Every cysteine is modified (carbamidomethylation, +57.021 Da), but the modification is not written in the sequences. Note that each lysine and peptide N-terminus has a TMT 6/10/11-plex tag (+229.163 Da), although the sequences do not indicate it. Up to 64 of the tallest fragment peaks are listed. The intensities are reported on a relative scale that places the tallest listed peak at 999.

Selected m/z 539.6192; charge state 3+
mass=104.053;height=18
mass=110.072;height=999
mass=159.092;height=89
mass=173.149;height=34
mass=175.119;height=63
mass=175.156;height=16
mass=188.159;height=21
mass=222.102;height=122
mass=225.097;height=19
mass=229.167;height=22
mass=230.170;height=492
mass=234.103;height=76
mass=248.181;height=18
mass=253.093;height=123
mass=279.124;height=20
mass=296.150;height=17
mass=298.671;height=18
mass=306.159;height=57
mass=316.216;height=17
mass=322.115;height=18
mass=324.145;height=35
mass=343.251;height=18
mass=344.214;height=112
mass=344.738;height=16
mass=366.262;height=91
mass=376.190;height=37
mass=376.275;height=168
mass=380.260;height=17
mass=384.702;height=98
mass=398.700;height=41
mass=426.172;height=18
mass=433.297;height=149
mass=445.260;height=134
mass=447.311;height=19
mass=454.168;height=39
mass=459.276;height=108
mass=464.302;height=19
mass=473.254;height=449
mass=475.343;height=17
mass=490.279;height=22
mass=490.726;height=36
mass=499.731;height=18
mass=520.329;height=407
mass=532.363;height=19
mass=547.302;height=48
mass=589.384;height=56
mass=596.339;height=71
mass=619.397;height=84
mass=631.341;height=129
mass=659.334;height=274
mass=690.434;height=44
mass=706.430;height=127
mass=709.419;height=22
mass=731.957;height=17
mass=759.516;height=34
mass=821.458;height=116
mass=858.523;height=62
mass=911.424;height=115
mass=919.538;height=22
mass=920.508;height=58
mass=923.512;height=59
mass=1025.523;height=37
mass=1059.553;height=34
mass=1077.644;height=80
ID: NEWHDSVSGK - 99%
PTMs: only the fixed ones
Elemental formula: C65[13C]8H111N17[15N]2O22
Monoisotopic mass: 1615.8360 Da
Matched intensity: 71%
Bonds covered: 9 of 9
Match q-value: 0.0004
Protein: Aldehyde dehydrogenase 1A1 (ALDH1A1, P00352)
Organism: Homo sapiens
Measured neutral mass: 1615.836 Da
Order not fixed by the main ion series: none
Assigned peaks: 110.072: immonium H, 230.170: cleaved tag, 473.254: b(2), 520.329: y(3), 659.334: b(3), 376.275: y(1), 433.297: y(2), 445.260: a(2), 631.341: a(3), 706.430: y(5), 253.093: int. HD, 821.458: y(6), 911.424: b(5), 344.214: b(1), 159.092: immonium W, 619.397: y(4), 398.700: b(4)++, 490.726: b(6)-H2O++, 324.145: int. WH, 225.097: int. HD-CO, 499.731: b(6)++, 316.216: a(1), 296.150: int. WH-CO

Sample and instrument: Organism(s): Homo sapiens. Sample details: material: lysate mix of HEK293, K-562, HepG2 cells and placenta; method: kinobeads pull-down, TMT labelled. enzyme=trypsin.